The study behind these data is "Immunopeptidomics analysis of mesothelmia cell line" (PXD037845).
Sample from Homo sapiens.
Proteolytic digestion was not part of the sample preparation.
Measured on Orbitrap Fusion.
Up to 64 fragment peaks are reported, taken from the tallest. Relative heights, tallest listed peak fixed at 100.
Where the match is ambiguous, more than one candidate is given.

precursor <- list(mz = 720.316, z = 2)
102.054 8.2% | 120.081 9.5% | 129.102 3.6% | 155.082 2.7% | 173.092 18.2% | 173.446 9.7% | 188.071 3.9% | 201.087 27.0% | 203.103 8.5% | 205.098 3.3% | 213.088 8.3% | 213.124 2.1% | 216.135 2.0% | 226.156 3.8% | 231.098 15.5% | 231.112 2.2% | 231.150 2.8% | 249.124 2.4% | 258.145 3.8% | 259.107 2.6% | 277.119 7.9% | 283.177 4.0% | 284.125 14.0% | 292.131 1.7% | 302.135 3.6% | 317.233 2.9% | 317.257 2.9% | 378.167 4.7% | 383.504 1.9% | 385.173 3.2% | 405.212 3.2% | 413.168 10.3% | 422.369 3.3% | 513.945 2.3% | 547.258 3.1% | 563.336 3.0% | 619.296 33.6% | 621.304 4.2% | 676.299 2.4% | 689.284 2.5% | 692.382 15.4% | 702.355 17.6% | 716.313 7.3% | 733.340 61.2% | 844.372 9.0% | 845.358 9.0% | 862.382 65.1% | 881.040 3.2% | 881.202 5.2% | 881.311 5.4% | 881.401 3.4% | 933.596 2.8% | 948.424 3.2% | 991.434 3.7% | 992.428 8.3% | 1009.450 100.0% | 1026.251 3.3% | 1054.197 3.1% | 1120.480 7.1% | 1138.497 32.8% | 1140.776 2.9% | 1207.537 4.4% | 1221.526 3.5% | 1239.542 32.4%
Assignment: AETEFENGNRSW
Certainty: very strong
Other contenders: none found
PTMs: none
Theoretical neutral mass: 1438.6113 Da
Matched intensity: 79%
Bond coverage: 8 of 11
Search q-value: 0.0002
Observed mass: 1438.617 Da
Stretches of unproven order: A1-E2, G8-R10
Peaks accounted for:
imm E	102.05
imm F	120.08
a2	173.09
b2	201.09
int ET-CO	203.10
y1	205.10
int ET-H2O	213.09
int ET	231.10
int EF-CO	249.12
int EF-H2O	259.11
int EF	277.12
b3-H2O	284.13
y2	292.13
b3	302.14
int TEF	378.17
b4-H2O	413.17
y5	619.30
b6-H2O	689.28
y6-NH3	716.31
y6	733.34
y7-H2O	844.37
y7-NH3	845.36
y7	862.38
y8-H2O	991.43
y8-NH3	992.43
y8	1009.45
y9-H2O	1120.48
y9	1138.50
y10-H2O	1221.53
y10	1239.54